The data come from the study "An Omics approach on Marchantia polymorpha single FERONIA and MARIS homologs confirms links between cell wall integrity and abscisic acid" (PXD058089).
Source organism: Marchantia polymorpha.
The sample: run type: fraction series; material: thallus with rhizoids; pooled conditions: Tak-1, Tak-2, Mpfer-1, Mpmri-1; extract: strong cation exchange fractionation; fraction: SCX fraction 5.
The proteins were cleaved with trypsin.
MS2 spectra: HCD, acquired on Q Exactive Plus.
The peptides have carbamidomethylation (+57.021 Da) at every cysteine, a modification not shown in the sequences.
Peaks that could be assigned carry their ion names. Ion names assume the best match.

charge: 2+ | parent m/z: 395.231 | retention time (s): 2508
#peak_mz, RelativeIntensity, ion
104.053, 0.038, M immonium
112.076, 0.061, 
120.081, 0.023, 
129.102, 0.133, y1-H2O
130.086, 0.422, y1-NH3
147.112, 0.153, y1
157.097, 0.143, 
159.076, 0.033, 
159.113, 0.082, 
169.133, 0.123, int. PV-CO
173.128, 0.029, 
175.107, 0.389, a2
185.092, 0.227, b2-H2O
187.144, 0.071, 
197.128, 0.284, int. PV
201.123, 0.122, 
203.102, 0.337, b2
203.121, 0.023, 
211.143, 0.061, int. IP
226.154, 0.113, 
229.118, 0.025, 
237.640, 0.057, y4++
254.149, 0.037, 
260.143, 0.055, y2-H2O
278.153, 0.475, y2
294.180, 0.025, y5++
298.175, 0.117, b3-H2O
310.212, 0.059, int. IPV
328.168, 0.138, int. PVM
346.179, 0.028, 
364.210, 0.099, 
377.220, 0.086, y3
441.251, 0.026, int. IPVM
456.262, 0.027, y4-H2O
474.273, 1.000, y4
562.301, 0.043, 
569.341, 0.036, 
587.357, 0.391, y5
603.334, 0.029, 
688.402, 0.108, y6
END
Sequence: TTIPVMK
ID confidence: high, 99%
Alternatives: none
Elemental formula: C35H64N8O10S
Calculated monoisotopic mass: 788.4466 Da
Share of listed intensity explained: 83%
Backbone bonds with an ion: 6 of 6
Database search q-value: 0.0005
Protein match: ACT domain-containing protein (AXG93_3491s1010, A0A176VPN1)
Protein positions: 367-373
Organism: Marchantia polymorpha
Measured neutral mass: 788.447 Da